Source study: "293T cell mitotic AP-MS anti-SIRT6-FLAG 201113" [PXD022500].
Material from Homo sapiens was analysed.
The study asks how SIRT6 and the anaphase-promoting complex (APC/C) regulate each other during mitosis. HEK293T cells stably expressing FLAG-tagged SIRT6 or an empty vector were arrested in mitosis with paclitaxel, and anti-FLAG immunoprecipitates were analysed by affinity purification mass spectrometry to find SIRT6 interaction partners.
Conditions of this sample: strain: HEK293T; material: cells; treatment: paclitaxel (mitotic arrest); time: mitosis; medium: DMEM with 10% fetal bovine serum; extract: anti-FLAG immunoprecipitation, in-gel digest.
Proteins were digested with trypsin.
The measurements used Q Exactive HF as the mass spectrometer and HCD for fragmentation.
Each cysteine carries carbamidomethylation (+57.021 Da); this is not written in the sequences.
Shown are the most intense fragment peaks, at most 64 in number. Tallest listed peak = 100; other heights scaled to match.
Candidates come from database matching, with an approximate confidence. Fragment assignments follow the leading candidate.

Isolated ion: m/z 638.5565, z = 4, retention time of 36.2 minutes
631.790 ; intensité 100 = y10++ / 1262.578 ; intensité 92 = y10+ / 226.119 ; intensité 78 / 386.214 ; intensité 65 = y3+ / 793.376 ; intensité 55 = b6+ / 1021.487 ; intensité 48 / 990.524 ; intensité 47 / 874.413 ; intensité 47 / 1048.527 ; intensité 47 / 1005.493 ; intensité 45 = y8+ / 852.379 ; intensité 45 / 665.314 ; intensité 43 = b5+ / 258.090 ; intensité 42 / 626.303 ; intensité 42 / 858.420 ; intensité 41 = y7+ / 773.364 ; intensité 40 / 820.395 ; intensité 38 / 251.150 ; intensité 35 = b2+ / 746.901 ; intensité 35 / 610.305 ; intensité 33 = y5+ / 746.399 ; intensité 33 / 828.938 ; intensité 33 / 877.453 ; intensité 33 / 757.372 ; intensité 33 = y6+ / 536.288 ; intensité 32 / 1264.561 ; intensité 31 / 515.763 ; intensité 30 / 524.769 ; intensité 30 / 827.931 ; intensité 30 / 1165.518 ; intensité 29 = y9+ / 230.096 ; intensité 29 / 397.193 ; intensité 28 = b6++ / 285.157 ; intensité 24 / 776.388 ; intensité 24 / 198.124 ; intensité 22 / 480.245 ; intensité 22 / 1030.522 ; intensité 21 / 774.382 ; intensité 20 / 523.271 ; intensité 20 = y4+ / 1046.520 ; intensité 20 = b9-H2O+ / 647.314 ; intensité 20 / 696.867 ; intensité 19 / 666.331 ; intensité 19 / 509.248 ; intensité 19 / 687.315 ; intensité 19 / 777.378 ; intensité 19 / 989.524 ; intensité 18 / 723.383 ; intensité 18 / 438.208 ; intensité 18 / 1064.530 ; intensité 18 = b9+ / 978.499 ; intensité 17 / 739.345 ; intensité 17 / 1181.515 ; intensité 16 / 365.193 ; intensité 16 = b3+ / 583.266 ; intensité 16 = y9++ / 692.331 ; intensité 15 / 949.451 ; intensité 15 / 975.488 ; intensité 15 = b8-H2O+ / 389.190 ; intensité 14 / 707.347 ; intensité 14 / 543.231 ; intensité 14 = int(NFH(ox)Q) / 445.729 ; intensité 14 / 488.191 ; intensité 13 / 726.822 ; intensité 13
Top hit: LHNFH(ox)QLSAPQPCFTFSHPNR (prob. 65%); LHNFHQLSAP(ox)QPCFTFSHPNR (prob. 5%)
Positional isomers that this scan does not fully resolve.